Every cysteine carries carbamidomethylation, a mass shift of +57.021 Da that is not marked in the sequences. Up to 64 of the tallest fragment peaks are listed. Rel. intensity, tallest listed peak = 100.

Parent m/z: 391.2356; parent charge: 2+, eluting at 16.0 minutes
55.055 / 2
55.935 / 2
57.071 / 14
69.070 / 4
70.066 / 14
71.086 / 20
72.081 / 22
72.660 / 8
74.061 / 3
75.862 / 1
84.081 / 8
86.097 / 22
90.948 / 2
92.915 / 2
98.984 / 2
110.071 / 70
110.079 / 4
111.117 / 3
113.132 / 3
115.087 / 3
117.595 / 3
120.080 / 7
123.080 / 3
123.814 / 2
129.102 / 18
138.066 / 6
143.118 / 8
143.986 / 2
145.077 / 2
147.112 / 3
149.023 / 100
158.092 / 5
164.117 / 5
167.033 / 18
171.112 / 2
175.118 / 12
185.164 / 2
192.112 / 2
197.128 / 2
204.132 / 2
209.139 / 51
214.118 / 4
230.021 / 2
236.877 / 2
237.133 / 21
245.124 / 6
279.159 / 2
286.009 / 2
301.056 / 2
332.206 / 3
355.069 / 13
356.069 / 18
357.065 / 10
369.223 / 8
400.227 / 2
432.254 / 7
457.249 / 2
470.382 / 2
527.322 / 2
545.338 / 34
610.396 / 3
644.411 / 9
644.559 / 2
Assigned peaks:
110.071	imm H
209.139	a2
545.338	y5
72.081	imm V
86.097	imm L/I
237.133	b2
175.118	y1
644.411	y6
143.118	internal LG-CO
432.254	y4
245.124	y2-NH3
158.092	y1-NH3
332.206	b3-H2O
527.322	y5-H2O
171.112	internal LG
Matches:
  HVLGLSR (0.99)
Modified residues: none
Error: -5.1 ppm
Matched intensity: 44%
Species: Nitrospira moscoviensis
Observed mass: 780.457 Da

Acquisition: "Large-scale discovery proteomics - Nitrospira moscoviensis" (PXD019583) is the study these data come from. The sample analysed here came from Nitrospira moscoviensis. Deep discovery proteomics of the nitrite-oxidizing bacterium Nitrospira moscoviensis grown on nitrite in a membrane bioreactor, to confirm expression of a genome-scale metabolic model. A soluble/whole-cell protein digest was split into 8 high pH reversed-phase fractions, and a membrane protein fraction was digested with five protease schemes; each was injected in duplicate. The peptides come from proteins digested with trypsin. Recorded on Q Exactive.